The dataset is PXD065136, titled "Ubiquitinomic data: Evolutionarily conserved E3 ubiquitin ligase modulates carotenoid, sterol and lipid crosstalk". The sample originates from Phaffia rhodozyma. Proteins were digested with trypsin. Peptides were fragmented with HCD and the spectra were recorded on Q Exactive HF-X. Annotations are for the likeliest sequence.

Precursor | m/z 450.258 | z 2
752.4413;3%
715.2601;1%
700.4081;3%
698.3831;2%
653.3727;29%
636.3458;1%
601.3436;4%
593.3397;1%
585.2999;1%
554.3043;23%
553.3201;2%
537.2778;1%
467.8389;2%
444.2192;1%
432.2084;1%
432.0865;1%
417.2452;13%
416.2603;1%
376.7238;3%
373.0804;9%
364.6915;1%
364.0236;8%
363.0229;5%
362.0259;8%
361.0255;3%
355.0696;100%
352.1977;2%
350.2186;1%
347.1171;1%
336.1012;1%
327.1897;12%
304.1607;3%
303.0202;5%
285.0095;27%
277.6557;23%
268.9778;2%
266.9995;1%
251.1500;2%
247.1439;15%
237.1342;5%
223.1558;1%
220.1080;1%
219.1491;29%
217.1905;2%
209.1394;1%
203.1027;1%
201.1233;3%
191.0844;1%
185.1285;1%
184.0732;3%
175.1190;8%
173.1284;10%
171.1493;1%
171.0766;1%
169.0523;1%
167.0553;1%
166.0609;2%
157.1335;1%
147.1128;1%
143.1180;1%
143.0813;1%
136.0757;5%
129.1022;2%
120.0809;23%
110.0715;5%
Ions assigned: y1 at 175.1190; y2 at 304.1607; y3 at 417.2452; y4 at 554.3043; y4^2 at 277.6557; y5 at 653.3727; y5^2 at 327.1897; y6 at 752.4413; y6^2 at 376.7238; b2 at 247.1439; y4-NH3 at 537.2778; y5-NH3 at 636.3458; a2 at 219.1491; int. VH-CO at 209.1394; int. HI-CO at 223.1558; int. VH at 237.1342; int. HI at 251.1500; int. VHI at 350.2186; imm(H) at 110.0715; imm(F) at 120.0809
Assignment: FVVHIER
Conf.: 99%
Mods: none; Formula: C42H66N12O10; Calculated mass: 898.5025 Da; Share of listed intensity explained: 46%; Bonds covered: 6 of 6; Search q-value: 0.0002; Source protein: Ribosomal protein l24 (A0A0F7SYS0); Residues: 77-83; Protein's organism: Phaffia rhodozyma; Precursor neutral mass: 898.501 Da